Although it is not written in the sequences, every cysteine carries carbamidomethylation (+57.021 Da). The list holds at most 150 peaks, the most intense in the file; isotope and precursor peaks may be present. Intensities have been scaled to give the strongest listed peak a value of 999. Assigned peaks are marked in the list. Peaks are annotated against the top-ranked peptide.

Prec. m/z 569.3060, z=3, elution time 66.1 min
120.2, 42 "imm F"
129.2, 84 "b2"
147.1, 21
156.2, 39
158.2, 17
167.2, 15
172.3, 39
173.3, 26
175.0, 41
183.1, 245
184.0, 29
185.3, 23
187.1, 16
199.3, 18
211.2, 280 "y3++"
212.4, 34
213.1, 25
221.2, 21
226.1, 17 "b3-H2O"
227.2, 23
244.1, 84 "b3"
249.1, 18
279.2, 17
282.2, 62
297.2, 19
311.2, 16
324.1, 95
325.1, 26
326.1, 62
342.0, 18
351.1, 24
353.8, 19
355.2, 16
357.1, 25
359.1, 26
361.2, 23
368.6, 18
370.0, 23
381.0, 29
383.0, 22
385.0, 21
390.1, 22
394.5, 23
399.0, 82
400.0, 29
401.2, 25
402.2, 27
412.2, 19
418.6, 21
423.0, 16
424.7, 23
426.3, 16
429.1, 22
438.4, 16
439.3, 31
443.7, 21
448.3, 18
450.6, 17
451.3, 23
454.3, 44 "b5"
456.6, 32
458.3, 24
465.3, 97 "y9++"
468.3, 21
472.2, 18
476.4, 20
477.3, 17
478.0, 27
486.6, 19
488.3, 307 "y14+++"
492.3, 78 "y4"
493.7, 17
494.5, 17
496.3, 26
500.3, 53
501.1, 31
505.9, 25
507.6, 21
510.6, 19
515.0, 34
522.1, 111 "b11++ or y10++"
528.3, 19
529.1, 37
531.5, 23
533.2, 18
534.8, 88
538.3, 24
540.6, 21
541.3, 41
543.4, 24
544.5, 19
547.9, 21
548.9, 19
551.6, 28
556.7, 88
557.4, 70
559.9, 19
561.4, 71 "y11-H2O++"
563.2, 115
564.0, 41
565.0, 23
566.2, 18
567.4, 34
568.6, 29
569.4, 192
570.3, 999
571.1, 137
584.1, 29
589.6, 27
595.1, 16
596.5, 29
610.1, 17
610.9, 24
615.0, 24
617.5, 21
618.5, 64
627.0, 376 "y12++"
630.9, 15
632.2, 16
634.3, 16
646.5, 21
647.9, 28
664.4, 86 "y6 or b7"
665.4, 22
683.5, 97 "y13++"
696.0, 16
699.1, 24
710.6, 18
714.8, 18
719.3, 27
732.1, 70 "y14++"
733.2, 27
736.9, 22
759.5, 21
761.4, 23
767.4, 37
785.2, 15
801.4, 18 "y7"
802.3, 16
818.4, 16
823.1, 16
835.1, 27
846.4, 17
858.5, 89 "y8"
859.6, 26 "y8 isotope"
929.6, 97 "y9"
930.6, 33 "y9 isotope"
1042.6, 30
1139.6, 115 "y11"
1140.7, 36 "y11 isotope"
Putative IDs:
#1 AGDPLLPLAGHGDAFVR | 99%
Mods: none | Formula: C77H120N22O22 | Calculated mass: 1704.8948 Da | Backbone bonds with an ion: 10 of 16 | Observed mass: 1704.896 Da | Order taken from the database: A1-G2, P7-L8, H11-D13, F15-R17

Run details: Origin (species): Methylorubrum extorquens PA1. Conditions of this sample: strain: PA1; material: bacterial cells; setting: in planta (Arabidopsis thaliana phyllosphere). Proteins were subjected to digestion with trypsin. MS instrument: Orbitrap Fusion | fragmentation: HCD. The fragment scans are low resolution (about ±0.5 m/z).